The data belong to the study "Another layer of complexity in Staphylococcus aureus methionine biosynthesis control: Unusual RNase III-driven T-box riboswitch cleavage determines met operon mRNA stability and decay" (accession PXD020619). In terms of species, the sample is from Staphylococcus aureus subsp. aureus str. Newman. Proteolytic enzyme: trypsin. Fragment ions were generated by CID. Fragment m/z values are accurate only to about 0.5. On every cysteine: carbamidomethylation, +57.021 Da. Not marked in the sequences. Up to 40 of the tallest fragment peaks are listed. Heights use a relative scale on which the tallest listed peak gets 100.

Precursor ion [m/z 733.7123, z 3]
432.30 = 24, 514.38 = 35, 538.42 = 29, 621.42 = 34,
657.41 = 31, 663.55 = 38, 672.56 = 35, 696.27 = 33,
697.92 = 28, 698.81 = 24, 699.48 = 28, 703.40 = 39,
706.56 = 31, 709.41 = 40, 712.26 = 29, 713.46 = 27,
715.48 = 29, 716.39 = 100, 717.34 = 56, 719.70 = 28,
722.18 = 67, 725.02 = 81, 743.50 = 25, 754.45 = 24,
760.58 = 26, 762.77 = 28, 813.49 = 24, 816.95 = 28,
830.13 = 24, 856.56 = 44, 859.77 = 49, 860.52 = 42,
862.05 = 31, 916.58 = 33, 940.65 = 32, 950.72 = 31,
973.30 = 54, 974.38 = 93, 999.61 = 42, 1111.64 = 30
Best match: ALALDYVYGYTIINDITDR(+10.01)
Confidence in the match: 0.45
Close rivals: none of these [0.55]
Measured neutral mass: 2198.115 Da
Peak assignments:
| m/z | ion |
|---|---|
| 514.38 | y4 |
| 743.50 | y6 |
| 856.56 | y7 |
| 672.56 | b12^2+ |
| 950.72 | b17^2+ |
| 663.55 | b12-18^2+ |